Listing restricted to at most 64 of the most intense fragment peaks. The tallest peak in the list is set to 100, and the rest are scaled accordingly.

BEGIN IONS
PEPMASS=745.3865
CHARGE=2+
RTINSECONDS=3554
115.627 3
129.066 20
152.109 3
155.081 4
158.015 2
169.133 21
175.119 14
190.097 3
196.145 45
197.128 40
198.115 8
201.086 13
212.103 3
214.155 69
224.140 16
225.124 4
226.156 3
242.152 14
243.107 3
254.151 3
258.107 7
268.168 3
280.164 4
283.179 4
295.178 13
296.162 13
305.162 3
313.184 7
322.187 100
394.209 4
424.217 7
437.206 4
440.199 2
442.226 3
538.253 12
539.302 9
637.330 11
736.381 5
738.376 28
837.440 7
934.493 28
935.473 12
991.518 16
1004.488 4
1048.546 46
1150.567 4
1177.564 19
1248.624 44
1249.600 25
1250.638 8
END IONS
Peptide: QIAEGGPVTVTDFR
Confidence in the match: 0.99
Modified residues: none
Monoisotopic mass: 1488.7573 Da
Matched intensity: 79%
Bond coverage: 12 of 13
From protein: Capsular polysaccharide biosynthesis protein (SP_0103, A0A0H2UMZ0)
Position in protein: 472-485
Observed mass: 1488.758 Da
Fragment assignments: 175.12 -> y1, 322.19 -> y2, 437.21 -> y3, 538.25 -> y4, 637.33 -> y5, 738.38 -> y6, 837.44 -> y7, 934.49 -> y8, 991.52 -> y9, 1048.55 -> y10, 1177.56 -> y11, 1248.62 -> y12, 242.15 -> b2, 313.18 -> b3, 442.23 -> b4, 305.16 -> y2-NH3, 224.14 -> b2-H2O, 225.12 -> b2-NH3, 295.18 -> b3-H2O, 296.16 -> b3-NH3, 424.22 -> b4-H2O, 935.47 -> b10-NH3, 1150.57 -> b12-H2O, 214.16 -> a2, 736.38 -> prec-H2O(2+), 155.08 -> internal-GP, 169.13 -> internal-PV-CO, 197.13 -> internal-PV, 201.09 -> internal-AE, 212.10 -> internal-GGP, 254.15 -> internal-GPV, 258.11 -> internal-AEG

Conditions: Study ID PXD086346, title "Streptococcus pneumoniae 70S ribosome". The analysed material came from Streptococcus pneumoniae TIGR4. Conditions of this sample: strain: TIGR4; material: purified 70S ribosome; extract: in-gel trypsin digest, three gel slices. Proteolytic enzyme: trypsin. The peptides were measured on Q Exactive HF.